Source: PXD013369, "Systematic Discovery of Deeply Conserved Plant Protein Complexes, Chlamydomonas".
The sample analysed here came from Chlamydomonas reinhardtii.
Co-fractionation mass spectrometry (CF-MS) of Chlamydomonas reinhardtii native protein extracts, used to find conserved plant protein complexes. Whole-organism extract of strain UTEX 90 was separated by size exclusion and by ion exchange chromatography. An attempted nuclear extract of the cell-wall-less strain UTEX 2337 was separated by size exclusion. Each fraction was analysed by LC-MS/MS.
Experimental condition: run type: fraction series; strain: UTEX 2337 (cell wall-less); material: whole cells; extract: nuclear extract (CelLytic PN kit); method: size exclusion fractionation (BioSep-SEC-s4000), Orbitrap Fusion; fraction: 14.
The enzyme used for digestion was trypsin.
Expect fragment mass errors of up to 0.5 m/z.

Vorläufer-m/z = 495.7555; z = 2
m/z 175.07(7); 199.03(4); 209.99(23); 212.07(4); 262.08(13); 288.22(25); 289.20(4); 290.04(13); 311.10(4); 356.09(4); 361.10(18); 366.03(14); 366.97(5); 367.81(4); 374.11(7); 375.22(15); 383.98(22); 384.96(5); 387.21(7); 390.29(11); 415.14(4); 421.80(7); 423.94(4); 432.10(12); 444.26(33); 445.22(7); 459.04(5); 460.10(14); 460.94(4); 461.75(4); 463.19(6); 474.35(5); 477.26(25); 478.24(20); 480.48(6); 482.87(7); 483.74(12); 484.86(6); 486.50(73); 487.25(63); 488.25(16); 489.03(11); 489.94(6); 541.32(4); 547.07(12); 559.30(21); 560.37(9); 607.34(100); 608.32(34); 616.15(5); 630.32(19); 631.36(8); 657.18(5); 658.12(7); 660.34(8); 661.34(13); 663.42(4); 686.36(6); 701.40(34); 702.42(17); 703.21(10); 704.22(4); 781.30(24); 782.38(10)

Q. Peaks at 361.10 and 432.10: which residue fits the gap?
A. The peaks are 71.00 apart, matching alanine (A) with residue mass 71.04.

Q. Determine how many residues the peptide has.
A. Peptide length = 9 residues.

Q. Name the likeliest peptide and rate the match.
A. C[+57.0215]EAAALLSR
Reliability: 99%
Competing matches: -

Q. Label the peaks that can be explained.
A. 175.07 (y1) | 375.22 (y3) | 488.25 (y4) | 559.30 (y5) | 630.32 (y6) | 701.40 (y7) | 290.04 (b2) | 361.10 (b3) | 432.10 (b4) | 616.15 (b6) | 541.32 (y5-H2O) | 262.08 (y2 or a2) | 486.50 (precursor-H2O²⁺) | 560.37 (y5 13C) | 631.36 (y6 13C) | 702.42 (y7 13C)

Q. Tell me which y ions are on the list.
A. y1, y3, y4, y5, y6 and y7.